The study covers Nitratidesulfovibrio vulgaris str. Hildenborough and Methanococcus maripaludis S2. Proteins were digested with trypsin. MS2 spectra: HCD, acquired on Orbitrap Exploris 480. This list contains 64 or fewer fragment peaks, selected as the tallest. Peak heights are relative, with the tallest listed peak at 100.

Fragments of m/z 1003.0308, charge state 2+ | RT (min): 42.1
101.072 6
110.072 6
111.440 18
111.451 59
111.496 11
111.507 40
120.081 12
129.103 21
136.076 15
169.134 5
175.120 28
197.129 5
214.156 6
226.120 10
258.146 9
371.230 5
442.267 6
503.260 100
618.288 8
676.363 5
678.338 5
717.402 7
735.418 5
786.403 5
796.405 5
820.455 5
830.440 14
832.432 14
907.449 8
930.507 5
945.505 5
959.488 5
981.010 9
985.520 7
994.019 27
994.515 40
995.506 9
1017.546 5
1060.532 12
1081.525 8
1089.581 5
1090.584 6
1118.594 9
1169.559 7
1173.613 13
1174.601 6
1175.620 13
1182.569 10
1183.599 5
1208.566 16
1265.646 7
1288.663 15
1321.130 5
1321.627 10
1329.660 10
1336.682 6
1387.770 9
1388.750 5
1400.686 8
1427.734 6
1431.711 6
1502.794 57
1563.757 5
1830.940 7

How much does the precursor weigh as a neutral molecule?
2004.047 Da, which is the difference m/z − 1.00728 multiplied by 2.

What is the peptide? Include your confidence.
GVVSAFRDITELVDAQER - secure

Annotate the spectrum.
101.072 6 imm. Q
110.072 6 ?
111.440 18 ?
111.451 59 ?
111.496 11 ?
111.507 40 ?
120.081 12 imm. F
129.103 21 a(2)
136.076 15 ?
169.134 5 ?
175.120 28 y(1)
197.129 5 ?
214.156 6 ?
226.120 10 ?
258.146 9 int. VSA
371.230 5 ?
442.267 6 ?
503.260 100 y(4)
618.288 8 y(5)
676.363 5 ?
678.338 5 ?
717.402 7 b(7)
735.418 5 ?
786.403 5 ?
796.405 5 y(13)^2+
820.455 5 ?
830.440 14 y(7)
832.432 14 b(8)
907.449 8 b(17)-NH3^2+
930.507 5 ?
945.505 5 b(9)
959.488 5 y(8)
981.010 9 ?
985.520 7 ?
994.019 27 parent-H2O^2+
994.515 40 parent-NH3^2+
995.506 9 ?
1017.546 5 ?
1060.532 12 y(9)
1081.525 8 ?
1089.581 5 ?
1090.584 6 ?
1118.594 9 ?
1169.559 7 ?
1173.613 13 y(10)
1174.601 6 ?
1175.620 13 b(11)
1182.569 10 ?
1183.599 5 ?
1208.566 16 ?
1265.646 7 ?
1288.663 15 y(11)
1321.130 5 ?
1321.627 10 ?
1329.660 10 ?
1336.682 6 ?
1387.770 9 b(13)
1388.750 5 ?
1400.686 8 ?
1427.734 6 y(12)-NH3
1431.711 6 ?
1502.794 57 b(14)
1563.757 5 ?
1830.940 7 b(17)

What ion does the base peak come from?
m/z 503.260: y(4), the last 4 residues (AQER), charge 1+.